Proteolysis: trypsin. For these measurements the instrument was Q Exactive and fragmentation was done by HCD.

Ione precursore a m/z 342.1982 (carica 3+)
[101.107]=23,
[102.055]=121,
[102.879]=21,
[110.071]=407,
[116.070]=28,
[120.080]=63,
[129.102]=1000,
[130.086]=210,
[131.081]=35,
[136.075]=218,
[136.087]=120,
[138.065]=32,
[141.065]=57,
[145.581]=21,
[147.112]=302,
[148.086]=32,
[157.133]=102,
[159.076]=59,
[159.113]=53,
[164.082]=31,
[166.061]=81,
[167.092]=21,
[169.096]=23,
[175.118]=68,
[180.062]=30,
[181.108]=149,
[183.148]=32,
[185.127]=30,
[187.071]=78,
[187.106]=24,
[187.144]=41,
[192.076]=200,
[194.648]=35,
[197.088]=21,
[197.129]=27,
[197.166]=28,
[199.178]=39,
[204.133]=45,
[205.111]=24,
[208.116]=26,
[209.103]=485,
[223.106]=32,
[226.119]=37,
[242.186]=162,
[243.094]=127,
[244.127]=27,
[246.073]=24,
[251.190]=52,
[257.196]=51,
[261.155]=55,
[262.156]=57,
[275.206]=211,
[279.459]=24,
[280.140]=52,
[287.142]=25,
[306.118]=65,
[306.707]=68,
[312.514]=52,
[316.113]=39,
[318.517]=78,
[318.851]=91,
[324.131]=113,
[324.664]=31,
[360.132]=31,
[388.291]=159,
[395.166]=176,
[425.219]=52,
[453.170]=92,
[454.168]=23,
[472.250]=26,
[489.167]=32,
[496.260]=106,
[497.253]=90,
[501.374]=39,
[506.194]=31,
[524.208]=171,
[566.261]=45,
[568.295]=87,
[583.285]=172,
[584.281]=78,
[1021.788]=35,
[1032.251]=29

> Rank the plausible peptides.
AHADEIIKK (99%)

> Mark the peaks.
y1-H2O (129.10); b2 (209.10); imm. H (110.07); y1 (147.11); y2 (275.21); y1-NH3 (130.09); b4 (395.17); b5 (524.21); y3 (388.29); a2 (181.11); imm. E (102.06); internal-HAD (324.13); internal-HADE (453.17); y8 3+ 13C (318.85); y8 3+ (318.52); y5-H2O 2+ (306.71); y4 2+ (251.19); b3 (280.14); y2-H2O (257.20); internal-ADE (316.11); y4 (501.37); y3 2+ (194.65); b5-H2O (506.19); imm. K (101.11)